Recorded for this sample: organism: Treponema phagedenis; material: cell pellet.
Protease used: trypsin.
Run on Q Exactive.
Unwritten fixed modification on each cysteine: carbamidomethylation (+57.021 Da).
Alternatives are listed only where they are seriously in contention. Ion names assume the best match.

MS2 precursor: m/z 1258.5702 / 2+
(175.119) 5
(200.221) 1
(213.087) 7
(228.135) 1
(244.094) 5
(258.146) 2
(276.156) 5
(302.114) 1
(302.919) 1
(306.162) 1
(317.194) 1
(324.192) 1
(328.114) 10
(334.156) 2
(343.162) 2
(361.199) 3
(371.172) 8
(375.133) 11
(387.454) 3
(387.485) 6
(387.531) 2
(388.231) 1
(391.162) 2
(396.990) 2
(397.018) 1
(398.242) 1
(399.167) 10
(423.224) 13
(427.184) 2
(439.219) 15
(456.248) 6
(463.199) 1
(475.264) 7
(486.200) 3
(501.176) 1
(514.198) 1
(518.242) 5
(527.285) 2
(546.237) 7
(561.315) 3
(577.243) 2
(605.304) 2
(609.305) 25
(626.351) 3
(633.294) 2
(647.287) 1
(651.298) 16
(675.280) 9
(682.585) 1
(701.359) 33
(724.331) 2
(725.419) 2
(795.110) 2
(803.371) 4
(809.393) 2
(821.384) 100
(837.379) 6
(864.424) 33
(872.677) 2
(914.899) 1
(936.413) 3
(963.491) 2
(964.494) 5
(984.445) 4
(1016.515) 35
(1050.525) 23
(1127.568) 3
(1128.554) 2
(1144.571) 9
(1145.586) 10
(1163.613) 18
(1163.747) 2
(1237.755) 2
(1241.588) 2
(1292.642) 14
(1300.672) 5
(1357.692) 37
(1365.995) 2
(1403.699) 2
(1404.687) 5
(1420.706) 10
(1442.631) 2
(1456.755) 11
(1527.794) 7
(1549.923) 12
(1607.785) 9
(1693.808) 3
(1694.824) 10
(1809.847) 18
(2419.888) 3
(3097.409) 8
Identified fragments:
mz,ion
175.119,y1
317.194,y3
388.231,y4
475.264,y5
701.359,y7
864.424,y8
963.491,y9
1050.525,y10
1163.613,y11
1292.642,y12
1420.706,y13
1693.808,y15
375.133,b3
1145.586,y11-H2O
1403.699,y13-NH3
391.162,internal DQF
577.243,internal DQFW
Ranking:
* MDQFWDSWQELSVYPESAAAR: almost certain
PTMs: none
Molecular formula: C113H158N28O36S
Theoretical neutral mass: 2515.1114 Da
Precursor mass error: +5.7 ppm
Bond coverage: 13 of 20
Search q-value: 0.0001
From protein: Flagellar hook-associated protein 1 (flgK, A0A0B7GSY7)
Location: 120-140
Stretches of unproven order: M1-Q3, F4-D6, S7-W8, P15-E16